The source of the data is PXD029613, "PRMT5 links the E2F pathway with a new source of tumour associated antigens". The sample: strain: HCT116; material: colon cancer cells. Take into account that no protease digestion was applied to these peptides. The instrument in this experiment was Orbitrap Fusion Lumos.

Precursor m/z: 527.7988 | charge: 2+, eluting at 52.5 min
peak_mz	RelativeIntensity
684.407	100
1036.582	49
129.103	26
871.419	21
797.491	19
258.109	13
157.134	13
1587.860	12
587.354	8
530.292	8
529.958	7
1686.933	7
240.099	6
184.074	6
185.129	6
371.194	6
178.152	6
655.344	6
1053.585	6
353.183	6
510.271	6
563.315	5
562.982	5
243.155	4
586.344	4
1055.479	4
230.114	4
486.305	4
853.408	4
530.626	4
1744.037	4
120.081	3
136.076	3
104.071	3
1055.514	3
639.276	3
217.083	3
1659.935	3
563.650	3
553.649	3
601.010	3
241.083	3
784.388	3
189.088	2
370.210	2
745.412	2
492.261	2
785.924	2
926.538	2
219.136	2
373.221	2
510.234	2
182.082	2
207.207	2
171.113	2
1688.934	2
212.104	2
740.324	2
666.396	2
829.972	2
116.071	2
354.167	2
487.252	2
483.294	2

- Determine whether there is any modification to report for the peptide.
  Nope.

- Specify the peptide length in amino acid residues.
  Residues: 9.

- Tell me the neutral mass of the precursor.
  By the relation M = (m/z − 1.00728) × 2, M is 1053.583 Da.

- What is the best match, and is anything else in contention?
  QELPTIRTP (prob. 99%)

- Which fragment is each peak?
  116.071	y1
230.114	a2
240.099	b2-H2O
241.083	b2-NH3
258.109	b2
353.183	b3-H2O
354.167	b3-NH3
371.194	b3
373.221	y3
486.305	y4
587.354	y5
666.396	y6-H2O
684.407	y6
797.491	y7
926.538	y8
Probably co-isolated: ALSEGDIHTL [z=2] - b2 185.129, y3 370.210, y4 483.294, y6 655.344, y7 784.388, y8 871.419